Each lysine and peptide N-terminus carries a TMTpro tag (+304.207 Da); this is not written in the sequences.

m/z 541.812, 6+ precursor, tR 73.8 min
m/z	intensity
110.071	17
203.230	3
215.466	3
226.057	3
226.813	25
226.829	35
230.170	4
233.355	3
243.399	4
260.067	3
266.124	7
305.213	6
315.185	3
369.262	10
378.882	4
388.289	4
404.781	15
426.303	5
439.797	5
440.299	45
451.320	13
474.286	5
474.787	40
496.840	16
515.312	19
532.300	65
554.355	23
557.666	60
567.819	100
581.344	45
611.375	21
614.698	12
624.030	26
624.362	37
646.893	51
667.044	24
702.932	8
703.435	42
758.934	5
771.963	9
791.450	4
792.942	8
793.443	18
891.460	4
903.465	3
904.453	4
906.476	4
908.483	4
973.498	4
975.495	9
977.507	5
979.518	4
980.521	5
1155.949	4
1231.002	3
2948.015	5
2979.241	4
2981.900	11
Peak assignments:
y1 451.32
y5++ 474.79
y6++ 532.30
y7++ 567.82
y7+++ 378.88
y8++ 624.36
b1++ 369.26
b2++ 404.78
b3++ 440.30
b4++ 496.84
b5++ 554.36
b6++ 611.38
b7++ 646.89
b8++ 703.44
b9++ 771.96
b10+++ 557.67
b11+++ 581.34
b12+++ 624.03
b13+++ 667.04
int. HQ 266.12
immonium H 110.07
tag ion 305.21
Best candidate: KAAIDNAIHQAQELAN(+0.98)GFHRK
Assignment confidence: 0.98
Modified residues: deamidation on N16
Formula: C125[13C]21H236N36[15N]6O40
Matched intensity: 73%
Measured neutral mass: 3244.828 Da

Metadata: Proteins were proteolysed with trypsin. MS instrument: Orbitrap Fusion Lumos.